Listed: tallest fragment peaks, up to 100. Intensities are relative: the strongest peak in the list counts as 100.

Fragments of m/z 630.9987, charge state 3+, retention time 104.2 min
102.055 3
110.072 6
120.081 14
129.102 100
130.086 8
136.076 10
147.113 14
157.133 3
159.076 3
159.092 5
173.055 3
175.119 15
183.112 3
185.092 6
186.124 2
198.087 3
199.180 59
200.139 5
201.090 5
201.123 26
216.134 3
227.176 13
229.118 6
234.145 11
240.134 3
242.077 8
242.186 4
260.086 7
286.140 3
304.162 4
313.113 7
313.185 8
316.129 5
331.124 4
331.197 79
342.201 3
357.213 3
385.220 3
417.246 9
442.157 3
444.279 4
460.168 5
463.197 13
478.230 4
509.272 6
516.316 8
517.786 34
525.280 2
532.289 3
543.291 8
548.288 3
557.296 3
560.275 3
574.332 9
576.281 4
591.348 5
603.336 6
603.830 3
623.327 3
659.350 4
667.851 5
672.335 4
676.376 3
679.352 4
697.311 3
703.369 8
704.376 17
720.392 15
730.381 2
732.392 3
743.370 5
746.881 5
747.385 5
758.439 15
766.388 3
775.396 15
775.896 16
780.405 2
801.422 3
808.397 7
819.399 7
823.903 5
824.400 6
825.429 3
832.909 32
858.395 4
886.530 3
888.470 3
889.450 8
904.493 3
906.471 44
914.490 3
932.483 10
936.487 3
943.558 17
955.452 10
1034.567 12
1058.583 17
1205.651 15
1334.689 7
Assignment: LLDGSAEFDGKELVLER (0.99)
Calculated mass: 1889.9735 Da
Mass error: +0.4 ppm
Share of listed intensity explained: 35%
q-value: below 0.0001
Stretches of unproven order: E12-L13
Ion assignments: 175.119: y1 +R, 304.162: y2 +E, 417.246: y3 +L, 516.316: y4 +V, 758.439: y6 +EL, 886.530: y7 +K, 943.558: y8 +G, 1058.583: y9 +D, 1205.651: y10 +F, 603.336: y10^2, 1334.689: y11 +E, 667.851: y11^2, 703.369: y12^2 +A, 746.881: y13^2 +S, 775.396: y14^2 +G, 832.909: y15^2 +D, 889.450: y16^2 +L, 227.176: b2 +LL, 342.201: b3 +D, 557.296: b6 +GSA, 766.388: y14-H2O^2, 823.903: y15-H2O^2, 824.400: y15-NH3^2, 199.180: a2, 242.077: int(DGS-H2O), 260.086: int(DGS), 286.140: int(LDG), 331.124: int(DGSA), 102.055: imm E, 120.081: imm F, 747.385: y13^2 iso1, 775.896: y14^2 iso1
Probably mixed in: DIKWEFIPSK, charge 2, m/z 631.84; its peaks: 147.113: y1, 229.118: b2, 234.145: y2, 331.197: y3, 357.213: b3, 444.279: y4, 543.291: b4, 591.348: y5, 672.335: b5, 720.392: y6, 819.399: b6, 906.471: y7, 932.483: b7, 1034.567: y8

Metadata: The analysed material came from Mus musculus. Sample details: genotype: wild type; material: forebrain; extract: integral membrane fraction (carbonate-extracted); time: adult. Digestion of the proteins employed trypsin.